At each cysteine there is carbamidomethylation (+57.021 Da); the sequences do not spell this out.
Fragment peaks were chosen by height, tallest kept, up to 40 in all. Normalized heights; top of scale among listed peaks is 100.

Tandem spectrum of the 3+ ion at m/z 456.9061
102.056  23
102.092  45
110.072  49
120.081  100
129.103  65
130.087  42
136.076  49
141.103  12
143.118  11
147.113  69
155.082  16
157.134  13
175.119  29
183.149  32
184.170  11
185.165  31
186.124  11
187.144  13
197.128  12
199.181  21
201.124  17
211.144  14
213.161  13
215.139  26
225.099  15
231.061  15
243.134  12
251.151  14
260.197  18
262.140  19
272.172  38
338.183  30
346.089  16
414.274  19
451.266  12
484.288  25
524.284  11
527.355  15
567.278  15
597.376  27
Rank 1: IEDDDAILSHLK
Estimated confidence: highly likely
Modifications: none
Molecular formula: C59H97N15O22
Calculated mass: 1367.6933 Da
Precursor mass error: +2.3 ppm
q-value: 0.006
Protein match: PARP-type domain-containing protein (CELE_K07C5.3, Q21275)
Residues: 284-295
Taxon: Caenorhabditis elegans
Order not shown by the fragments: I1-E2, D3-I7, S9-H10
Ions assigned: 147.113 y1 | 129.103 y1-H2O | 110.072 immonium H | 130.087 y1-NH3 | 338.183 LSH internal | 597.376 y5 | 215.139 a2 | 484.288 y4 | 102.056 immonium E | 260.197 y2 | 346.089 DDD internal | 243.134 b2 | 451.266 ILSH internal

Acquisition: Species in the dataset: Caenorhabditis elegans and Homo sapiens. Digestion: trypsin. Recorded with HCD fragmentation (instrument: Q Exactive HF).